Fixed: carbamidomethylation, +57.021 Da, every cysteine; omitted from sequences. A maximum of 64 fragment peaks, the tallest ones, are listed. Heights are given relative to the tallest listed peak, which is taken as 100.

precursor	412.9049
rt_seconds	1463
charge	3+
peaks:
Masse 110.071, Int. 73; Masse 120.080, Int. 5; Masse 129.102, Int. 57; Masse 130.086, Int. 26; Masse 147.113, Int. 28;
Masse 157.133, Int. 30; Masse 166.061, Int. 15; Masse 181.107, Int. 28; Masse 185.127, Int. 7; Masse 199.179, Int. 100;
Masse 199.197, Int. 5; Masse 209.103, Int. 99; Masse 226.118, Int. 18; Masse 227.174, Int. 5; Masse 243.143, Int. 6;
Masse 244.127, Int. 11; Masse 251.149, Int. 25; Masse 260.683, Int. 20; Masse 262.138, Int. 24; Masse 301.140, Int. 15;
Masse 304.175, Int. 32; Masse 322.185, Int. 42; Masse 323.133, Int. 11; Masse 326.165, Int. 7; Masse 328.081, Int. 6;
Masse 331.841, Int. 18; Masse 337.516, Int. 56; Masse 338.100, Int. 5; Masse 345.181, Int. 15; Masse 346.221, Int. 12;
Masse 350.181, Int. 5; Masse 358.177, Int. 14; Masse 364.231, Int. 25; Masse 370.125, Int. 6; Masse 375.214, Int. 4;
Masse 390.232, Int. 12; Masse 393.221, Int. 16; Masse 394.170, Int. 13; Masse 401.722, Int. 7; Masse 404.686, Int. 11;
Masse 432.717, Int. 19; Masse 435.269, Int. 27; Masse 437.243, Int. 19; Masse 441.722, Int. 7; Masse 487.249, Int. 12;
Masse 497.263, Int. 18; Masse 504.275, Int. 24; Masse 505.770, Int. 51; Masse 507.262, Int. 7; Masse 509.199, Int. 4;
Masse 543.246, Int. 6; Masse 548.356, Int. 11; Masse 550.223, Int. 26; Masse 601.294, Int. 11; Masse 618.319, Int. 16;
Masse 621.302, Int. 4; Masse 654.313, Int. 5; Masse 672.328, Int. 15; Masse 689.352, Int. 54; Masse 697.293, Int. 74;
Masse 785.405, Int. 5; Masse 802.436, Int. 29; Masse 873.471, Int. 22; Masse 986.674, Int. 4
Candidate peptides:
* LIHAIANNKDK - 99%
PTMs: none
Chemical formula: C54H93N17O16
Monoisotopic mass: 1235.6986 Da
Precursor mass error: -4.6 ppm
Explained intensity: 72%
Bond coverage: 9 of 10
Organism: Homo sapiens
Neutral mass: 1235.693 Da
Order not shown by the fragments: none
Peak annotations:
110.07: H immonium
129.10: y1-H2O
130.09: y1-NH3
147.11: y1
157.13: internal-AI-CO
181.11: internal-HA-CO
185.13: internal-AI
199.18: a2
209.10: internal-HA
227.17: b2
243.14: internal-NK
244.13: y2-H2O
251.15: internal-IH
262.14: y2
322.19: internal-IHA
337.52: y9(3+)
345.18: y6(2+)
346.22: b3-H2O
364.23: b3
390.23: y3
393.22: internal-HAIA
401.72: y7(2+)
435.27: b4
437.24: y8(2+)
487.25: y4-NH3
504.28: y4
505.77: y9(2+)
548.36: b5
601.29: y5-NH3
618.32: y5
672.33: y6-NH3
689.35: y6
785.41: y7-NH3
802.44: y7
873.47: y8

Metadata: Origin (species): Homo sapiens. Fragmented using HCD.